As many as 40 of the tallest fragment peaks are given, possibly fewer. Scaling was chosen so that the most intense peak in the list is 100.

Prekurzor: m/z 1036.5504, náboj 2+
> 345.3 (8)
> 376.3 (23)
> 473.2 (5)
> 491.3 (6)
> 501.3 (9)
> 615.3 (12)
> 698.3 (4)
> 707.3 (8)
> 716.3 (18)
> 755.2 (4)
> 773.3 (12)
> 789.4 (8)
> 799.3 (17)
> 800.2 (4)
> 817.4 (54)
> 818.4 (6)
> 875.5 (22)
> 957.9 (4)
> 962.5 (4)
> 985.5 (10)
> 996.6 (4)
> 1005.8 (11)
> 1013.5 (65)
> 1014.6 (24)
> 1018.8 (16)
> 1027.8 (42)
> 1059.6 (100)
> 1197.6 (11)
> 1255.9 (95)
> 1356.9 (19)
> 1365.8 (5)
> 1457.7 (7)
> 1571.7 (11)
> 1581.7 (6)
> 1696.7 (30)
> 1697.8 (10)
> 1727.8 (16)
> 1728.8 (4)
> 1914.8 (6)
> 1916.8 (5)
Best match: [TMT6plex]-DGVNTTPVPSPASEDK[TMT6plex] 99%
PTMs: a TMT 6/10/11-plex tag on the N-terminus and a TMT 6/10/11-plex tag on K16
Precursor error: +1.1 ppm
Bonds covered: 11 of 15
Protein: ADP-ribose glycohydrolase MACROD2 (Macrod2, Q3UYG8)
Species: Mus musculus
Order not fixed by the main ion series: G2-V3, P7-V8, P11-A12, S13-E14
Peak assignments:
> 345.3 (8) b(1)
> 376.3 (23) y(1)
> 473.2 (5) none
> 491.3 (6) y(2)
> 501.3 (9) b(3)
> 615.3 (12) b(4)
> 698.3 (4) b(5)-H2O
> 707.3 (8) y(4)
> 716.3 (18) b(5)
> 755.2 (4) none
> 773.3 (12) none
> 789.4 (8) a(6)
> 799.3 (17) b(6)-H2O
> 800.2 (4) b(6)-H2O 13C
> 817.4 (54) b(6)
> 818.4 (6) b(6) 13C
> 875.5 (22) y(6)
> 957.9 (4) none
> 962.5 (4) y(7)
> 985.5 (10) a(8)
> 996.6 (4) b(8)-NH3
> 1005.8 (11) none
> 1013.5 (65) b(8)
> 1014.6 (24) b(8) 13C
> 1018.8 (16) none
> 1027.8 (42) prec-H2O^2+
> 1059.6 (100) y(8)
> 1197.6 (11) b(10)
> 1255.9 (95) y(10)
> 1356.9 (19) none
> 1365.8 (5) b(12)
> 1457.7 (7) y(12)
> 1571.7 (11) y(13)
> 1581.7 (6) b(14)
> 1696.7 (30) b(15)
> 1697.8 (10) b(15) 13C
> 1727.8 (16) y(15)
> 1728.8 (4) y(15) 13C
> 1914.8 (6) none
> 1916.8 (5) none

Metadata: This sample is of Mus musculus origin. Proteolysis: trypsin. Fragmentation: CID. Fragment masses are of low resolution, good to about 0.5 m/z.